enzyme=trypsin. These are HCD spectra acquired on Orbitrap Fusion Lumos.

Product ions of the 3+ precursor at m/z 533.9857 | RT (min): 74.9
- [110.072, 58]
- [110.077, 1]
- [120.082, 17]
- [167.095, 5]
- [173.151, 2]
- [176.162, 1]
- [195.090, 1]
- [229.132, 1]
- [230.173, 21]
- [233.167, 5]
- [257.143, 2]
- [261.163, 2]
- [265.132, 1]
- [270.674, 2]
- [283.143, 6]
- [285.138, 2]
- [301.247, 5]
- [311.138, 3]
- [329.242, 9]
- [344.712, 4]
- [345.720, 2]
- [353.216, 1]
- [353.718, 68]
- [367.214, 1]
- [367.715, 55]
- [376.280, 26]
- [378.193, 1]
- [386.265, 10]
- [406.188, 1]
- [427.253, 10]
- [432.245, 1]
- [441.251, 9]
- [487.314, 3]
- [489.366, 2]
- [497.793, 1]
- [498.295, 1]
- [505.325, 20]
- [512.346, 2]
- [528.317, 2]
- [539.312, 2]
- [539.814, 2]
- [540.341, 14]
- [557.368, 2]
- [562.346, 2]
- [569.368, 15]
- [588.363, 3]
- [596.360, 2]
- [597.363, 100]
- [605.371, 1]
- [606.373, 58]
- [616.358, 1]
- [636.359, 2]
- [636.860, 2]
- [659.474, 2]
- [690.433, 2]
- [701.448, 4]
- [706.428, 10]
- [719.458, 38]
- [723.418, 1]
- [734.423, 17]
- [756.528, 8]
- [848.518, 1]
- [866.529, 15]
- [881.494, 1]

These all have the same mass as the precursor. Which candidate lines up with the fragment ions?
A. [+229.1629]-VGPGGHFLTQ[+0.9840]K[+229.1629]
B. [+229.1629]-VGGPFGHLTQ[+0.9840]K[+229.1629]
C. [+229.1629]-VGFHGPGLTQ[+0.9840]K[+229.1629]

A ([+229.1629]-VGPGGHFLTQ[+0.9840]K[+229.1629]). Matching b and y ions: 15 for A, 11 for B and 10 for C.

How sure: 0.99
Interpreted peaks: 110.072 [imm. H], 120.082 [imm. F], 167.095 [internal-GH-CO], 195.090 [internal-GH], 230.173 [whole tag], 233.167 [internal-FL-CO], 257.143 [internal-HF-CO], 261.163 [internal-FL], 285.138 [internal-HF], 301.247 [a1], 329.242 [b1], 367.715 [b6++], 376.280 [y1], 386.265 [b2], 432.245 [b7-H2O++], 441.251 [b7++], 487.314 [y2-H2O], 497.793 [b8++], 498.295 [b8++ 13C], 505.325 [y2], 512.346 [a4], 539.312 [b9-H2O++], 539.814 [b9-H2O++ 13C], 540.341 [b4], 569.368 [a5], 588.363 [y3-H2O], 597.363 [b5], 606.373 [y3], 636.359 [y10++], 636.860 [y10++ 13C], 701.448 [y4-H2O], 706.428 [a6], 719.458 [y4], 734.423 [b6], 848.518 [y5-H2O], 866.529 [y5], 881.494 [b7]